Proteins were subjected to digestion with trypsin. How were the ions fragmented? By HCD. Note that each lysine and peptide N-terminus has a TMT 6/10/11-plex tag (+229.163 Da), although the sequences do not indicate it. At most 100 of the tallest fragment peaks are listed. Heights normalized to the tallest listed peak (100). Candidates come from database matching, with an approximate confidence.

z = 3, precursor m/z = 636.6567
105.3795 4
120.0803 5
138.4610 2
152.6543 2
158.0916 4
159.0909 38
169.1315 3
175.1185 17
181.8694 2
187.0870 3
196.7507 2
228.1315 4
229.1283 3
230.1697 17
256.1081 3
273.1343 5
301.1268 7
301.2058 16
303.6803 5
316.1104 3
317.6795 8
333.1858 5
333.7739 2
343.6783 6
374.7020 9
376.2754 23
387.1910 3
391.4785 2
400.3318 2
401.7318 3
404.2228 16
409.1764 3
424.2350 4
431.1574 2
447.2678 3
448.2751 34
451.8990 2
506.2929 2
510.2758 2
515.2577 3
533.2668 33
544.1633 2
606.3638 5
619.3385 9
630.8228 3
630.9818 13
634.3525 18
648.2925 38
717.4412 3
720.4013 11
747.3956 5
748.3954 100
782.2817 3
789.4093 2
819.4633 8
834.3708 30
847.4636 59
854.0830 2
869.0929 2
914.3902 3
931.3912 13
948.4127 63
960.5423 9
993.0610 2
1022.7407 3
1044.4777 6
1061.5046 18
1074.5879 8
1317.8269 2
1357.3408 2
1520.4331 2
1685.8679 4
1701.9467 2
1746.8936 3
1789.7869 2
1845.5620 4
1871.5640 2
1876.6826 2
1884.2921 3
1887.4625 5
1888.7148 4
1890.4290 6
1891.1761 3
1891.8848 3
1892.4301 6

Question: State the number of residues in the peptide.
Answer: It contains 14 residues.

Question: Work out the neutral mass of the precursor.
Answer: 1906.948 Da, obtained as 3 × (m/z − 1.00728).

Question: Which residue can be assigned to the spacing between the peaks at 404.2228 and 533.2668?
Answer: A gap of 129.0440 fits glutamate (E), residue mass 129.0426.

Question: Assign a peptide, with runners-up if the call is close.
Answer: AFWNVLNWDEASAR
Conf.: high, 90%

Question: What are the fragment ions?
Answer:
* 748.3954 = b_4+
* 948.4127 = y_8+
* 847.4636 = b_5+
* 648.2925 = y_6+
* 159.0909 = Imm-W
* 448.2751 = b_2+
* 533.2668 = y_5+
* 834.3708 = y_7+
* 634.3525 = b_3+
* 1061.5046 = y_9+
* 230.1697 = cleaved tag
* 175.1185 = y_1+
* 301.2058 = b_1+
* 404.2228 = y_4+
* 931.3912 = y_8-NH3+
* 630.9818 = precursor-NH3+++
* 720.4013 = a_4+
* 960.5423 = b_6+
* 819.4633 = a_5+
* 1074.5879 = b_7+
* 301.1268 = int. WN
* 1044.4777 = y_9-NH3+
* 120.0803 = Imm-F
* 333.1858 = y_3+
* 606.3638 = a_3+
* 273.1343 = int. WN-CO
* 158.0916 = y_1-NH3+
* 228.1315 = int. LN
* 515.2577 = y_5-H2O+
* 409.1764 = y_7-NH3++
* 316.1104 = int. DEA
* 229.1283 = y_2-NH3+
* 431.1574 = int. WDE

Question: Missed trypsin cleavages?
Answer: Zero.